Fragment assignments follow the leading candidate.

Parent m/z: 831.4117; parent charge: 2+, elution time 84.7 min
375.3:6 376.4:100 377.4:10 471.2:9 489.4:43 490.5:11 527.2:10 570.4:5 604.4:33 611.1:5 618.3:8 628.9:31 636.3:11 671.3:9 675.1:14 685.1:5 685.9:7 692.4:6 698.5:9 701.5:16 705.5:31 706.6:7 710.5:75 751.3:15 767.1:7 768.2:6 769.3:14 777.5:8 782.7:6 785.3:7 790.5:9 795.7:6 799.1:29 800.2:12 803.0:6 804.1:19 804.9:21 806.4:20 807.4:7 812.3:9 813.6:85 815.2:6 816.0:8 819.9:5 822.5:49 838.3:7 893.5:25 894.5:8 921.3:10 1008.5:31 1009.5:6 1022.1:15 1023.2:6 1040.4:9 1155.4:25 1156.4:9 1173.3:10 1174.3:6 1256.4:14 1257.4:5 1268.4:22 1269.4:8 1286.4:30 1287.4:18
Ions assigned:
mz,ion
376.4,y1
489.4,y2
604.4,y3
705.5,y4
806.4,y5
893.5,y6
1008.5,y7
1256.4,y9
628.9,y9^2+
710.5,y10^2+
767.1,y11^2+
769.3,b6
1173.3,b10
1286.4,b11
471.2,y2-H2O
636.3,b5-H2O
751.3,b6-H2O
838.3,b7-H2O
1040.4,b9-H2O
1268.4,b11-H2O
1155.4,y8 or b10-H2O
822.5,precursor-H2O^2+
377.4,y1 iso1
490.5,y2 iso1
706.6,y4 iso1
807.4,y5 iso1
894.5,y6 iso1
1009.5,y7 iso1
1174.3,b10 iso1
1257.4,y9 iso1
1269.4,b11-H2O iso1
1287.4,b11 iso1
First choice: EIYTM(ox)DSTTDIK(tmt) (near certain)
PTMs: oxidation on M5 and a TMT 6/10/11-plex tag on K12
Mass error: +1.2 ppm
Bond coverage: 10 of 11
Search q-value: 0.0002
Protein: Lysosome-associated membrane glycoprotein 1 (Lamp1, P11438)
Location: 129-140
Measured neutral mass: 1660.809 Da
Stretches of unproven order: T4-M5

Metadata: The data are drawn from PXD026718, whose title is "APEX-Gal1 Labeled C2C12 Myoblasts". Sample source (organism): Mus musculus. Conditions of this sample: strain: C2C12; material: myoblast cells; treatment: APEX-galectin-1 proximity labeling; extract: streptavidin enrichment of biotinylated proteins. Protein digestion was performed with trypsin. The fragmentation method was CID, and the measurements were made on Orbitrap Fusion. Fragment masses are of low resolution, good to about 0.5 m/z.